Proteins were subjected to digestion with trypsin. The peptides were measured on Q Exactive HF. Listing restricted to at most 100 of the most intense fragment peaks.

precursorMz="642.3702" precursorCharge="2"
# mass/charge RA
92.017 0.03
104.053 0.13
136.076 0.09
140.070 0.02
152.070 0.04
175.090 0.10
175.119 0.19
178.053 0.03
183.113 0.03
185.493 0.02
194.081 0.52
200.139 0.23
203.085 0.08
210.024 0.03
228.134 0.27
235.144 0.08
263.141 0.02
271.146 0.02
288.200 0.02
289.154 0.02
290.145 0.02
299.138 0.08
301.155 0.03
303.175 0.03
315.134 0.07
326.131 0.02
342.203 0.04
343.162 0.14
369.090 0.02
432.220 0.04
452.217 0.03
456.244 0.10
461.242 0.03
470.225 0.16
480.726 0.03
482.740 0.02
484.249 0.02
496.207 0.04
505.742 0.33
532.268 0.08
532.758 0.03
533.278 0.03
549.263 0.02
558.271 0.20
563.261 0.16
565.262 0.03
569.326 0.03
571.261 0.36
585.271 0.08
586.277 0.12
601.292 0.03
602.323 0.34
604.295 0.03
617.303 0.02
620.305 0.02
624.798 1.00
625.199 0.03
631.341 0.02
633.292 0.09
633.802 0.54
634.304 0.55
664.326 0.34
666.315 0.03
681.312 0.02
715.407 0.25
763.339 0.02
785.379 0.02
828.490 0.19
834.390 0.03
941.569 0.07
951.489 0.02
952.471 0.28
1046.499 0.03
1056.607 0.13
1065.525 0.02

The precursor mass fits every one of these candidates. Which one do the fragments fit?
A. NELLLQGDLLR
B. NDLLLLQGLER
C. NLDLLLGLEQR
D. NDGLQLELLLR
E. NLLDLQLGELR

C fits best.

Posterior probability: 99%
Identified fragments:
ion	m/z
y1	175.119
a2	200.139
b2	228.134
y2	303.175
b3-NH3	326.131
internal-LDL	342.203
b3	343.162
y3	432.220
b4	456.244
b5	569.326
y5	602.323
y6	715.407
y7	828.490
y8	941.569
y9	1056.607